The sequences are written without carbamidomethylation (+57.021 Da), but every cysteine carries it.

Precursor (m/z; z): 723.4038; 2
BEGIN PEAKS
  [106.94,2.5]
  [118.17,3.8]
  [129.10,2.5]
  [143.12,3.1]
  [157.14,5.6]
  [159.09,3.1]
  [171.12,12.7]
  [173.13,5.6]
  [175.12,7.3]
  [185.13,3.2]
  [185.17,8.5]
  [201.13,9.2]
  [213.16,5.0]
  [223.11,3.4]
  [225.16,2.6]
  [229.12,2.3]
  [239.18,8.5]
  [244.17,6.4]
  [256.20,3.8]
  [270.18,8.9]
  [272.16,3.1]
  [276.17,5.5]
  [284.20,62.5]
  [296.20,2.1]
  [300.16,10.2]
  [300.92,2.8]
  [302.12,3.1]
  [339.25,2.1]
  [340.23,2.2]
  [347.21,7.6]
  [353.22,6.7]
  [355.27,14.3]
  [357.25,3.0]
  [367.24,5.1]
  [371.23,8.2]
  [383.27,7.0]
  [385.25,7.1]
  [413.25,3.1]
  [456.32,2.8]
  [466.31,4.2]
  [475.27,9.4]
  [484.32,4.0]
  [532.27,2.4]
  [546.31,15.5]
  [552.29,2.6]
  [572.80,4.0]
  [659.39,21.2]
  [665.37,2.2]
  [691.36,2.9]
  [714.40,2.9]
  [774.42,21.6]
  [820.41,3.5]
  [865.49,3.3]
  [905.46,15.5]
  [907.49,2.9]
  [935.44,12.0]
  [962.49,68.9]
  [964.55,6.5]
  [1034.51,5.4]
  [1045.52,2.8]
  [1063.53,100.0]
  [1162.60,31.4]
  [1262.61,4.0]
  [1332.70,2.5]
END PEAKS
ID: LGIVTGMDLAQATR, near certain
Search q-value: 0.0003
Source protein: Divalent metal cation transporter MntH (mntH, A0A1D2KA37)
Residues the ladder does not order: none
What each peak is: 143.12 a2; 171.12 b2; 173.13 internal-VT-CO; 175.12 y1; 185.17 internal-IV-CO; 201.13 internal-VT; 213.16 internal-IV; 229.12 internal-DL; 256.20 a3; 270.18 internal-GIV; 276.17 y2; 284.20 b3; 347.21 y3; 355.27 a4; 371.23 internal-GIVT; 383.27 b4; 466.31 b5-H2O; 475.27 y4; 532.27 y10^2; 546.31 y5; 572.80 y11-H2O^2; 659.39 y6; 714.40 p-H2O^2; 774.42 y7; 905.46 y8; 962.49 y9; 1045.52 y10-H2O; 1063.53 y10; 1162.60 y11; 1332.70 y13
Likely co-fragmented peptide: AIDLVDEACATIR, charge 2, m/z 723.87; its peaks: 185.13 b2; 300.16 b3; 413.25 b4; 691.36 y6; 820.41 y7; 935.44 y8; 1034.51 y9; 1262.61 y11

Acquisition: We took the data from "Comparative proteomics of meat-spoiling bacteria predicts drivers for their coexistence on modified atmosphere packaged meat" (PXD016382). The sample: material: bacterial cells; medium: meat simulation medium; time: exponential growth phase. The peptides come from proteins digested with trypsin. Instrument: Q Exactive HF-X (fragmentation by HCD).